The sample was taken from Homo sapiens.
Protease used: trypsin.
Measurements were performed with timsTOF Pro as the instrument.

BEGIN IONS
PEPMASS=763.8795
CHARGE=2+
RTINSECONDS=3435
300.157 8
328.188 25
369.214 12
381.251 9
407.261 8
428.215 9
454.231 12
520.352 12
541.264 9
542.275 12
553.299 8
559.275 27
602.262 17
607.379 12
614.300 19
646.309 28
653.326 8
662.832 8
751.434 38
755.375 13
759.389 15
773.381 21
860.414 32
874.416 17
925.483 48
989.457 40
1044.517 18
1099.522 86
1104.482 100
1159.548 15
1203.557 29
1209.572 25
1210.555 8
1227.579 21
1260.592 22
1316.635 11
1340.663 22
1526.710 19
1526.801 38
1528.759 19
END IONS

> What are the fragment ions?
  407.26 y3 +FLK
  520.35 y4 +L
  607.38 y5 +S
  751.43 y7 +GS
  925.48 y8 +C(pam)
  1099.52 y9 +C(pam)
  1227.58 y10 +Q
  614.30 y10 2+
  1340.66 y11 +L
  300.16 b3 +GEL
  428.22 b4 +Q
  602.26 b5 +C(pam)
  454.23 y8-H2O 2+
  541.26 y9-H2O 2+
  1209.57 y10-H2O
  1210.56 y10-NH3

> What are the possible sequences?
GELQC(pam)C(pam)GSSLFLK
Conf.: 0.99
Other possibilities: none close